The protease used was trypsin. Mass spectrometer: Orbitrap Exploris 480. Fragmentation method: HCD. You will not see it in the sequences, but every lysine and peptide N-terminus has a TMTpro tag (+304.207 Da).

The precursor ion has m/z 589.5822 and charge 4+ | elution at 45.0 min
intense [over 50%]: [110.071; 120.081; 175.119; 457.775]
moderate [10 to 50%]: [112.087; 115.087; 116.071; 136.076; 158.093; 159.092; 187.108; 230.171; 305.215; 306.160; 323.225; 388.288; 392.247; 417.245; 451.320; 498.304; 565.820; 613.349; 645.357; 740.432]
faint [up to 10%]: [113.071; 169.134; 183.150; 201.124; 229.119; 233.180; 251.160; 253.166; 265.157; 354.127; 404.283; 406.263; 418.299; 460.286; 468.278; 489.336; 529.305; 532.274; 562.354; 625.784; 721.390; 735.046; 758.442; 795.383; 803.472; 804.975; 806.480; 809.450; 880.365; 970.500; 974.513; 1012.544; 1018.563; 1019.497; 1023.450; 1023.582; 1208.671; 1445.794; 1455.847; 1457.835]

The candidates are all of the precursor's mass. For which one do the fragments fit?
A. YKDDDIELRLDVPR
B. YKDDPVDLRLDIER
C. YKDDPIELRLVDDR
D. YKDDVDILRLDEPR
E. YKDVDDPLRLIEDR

B
The number of matched b and y ions is 4 for A, 9 for B, 4 for C, 5 for D and 6 for E.

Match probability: 99%
Fragment matches: Imm-R-NH3 at 112.087 | Imm-Y at 136.076 | y1-NH3 at 158.093 | y1 at 175.119 | cleaved tag at 305.215 | y3 at 417.245 | y7 2+ at 457.775 | b1 at 468.278 | int DLRL at 498.304 | y4 at 532.274 | b4 2+ at 565.820 | y10 2+ at 613.349 | y5 at 645.357 | b7 2+ at 721.390 | y8-NH3 at 1012.544 | y10-NH3 at 1208.671